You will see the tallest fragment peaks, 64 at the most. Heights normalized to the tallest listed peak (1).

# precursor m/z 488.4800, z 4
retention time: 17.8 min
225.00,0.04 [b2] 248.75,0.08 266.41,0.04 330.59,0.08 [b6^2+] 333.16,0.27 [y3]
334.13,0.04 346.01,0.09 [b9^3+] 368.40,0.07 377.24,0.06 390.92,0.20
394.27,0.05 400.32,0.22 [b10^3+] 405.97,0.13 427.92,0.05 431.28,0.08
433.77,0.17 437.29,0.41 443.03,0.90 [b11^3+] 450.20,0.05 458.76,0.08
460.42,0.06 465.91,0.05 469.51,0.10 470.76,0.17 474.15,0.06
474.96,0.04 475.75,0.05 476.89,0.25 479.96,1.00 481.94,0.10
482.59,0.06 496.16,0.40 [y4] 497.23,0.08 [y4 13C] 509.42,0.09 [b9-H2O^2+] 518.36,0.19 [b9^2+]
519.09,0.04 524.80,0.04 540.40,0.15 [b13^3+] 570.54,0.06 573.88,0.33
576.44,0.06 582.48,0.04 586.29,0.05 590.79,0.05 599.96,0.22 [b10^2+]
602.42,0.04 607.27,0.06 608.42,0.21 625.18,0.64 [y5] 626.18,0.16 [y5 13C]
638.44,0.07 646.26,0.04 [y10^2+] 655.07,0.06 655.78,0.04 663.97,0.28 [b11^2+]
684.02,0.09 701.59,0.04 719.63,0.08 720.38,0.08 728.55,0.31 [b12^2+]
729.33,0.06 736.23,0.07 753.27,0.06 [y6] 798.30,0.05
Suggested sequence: SHLGHKPYDYQEYGEK
How sure: high
Modifications: none | Monoisotopic mass: 1949.8908 Da | Mass error: +0.1 ppm | Share of listed intensity explained: 46% | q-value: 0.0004 | Residues the ladder does not order: S1-H2, L3-K6, P7-D9, G14-K16

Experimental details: The mass spectrometer used was Orbitrap Fusion ETD, with CID as the fragmentation method. MS2 resolution: low (0.5 m/z tolerance). Sample: chemically synthesised peptides.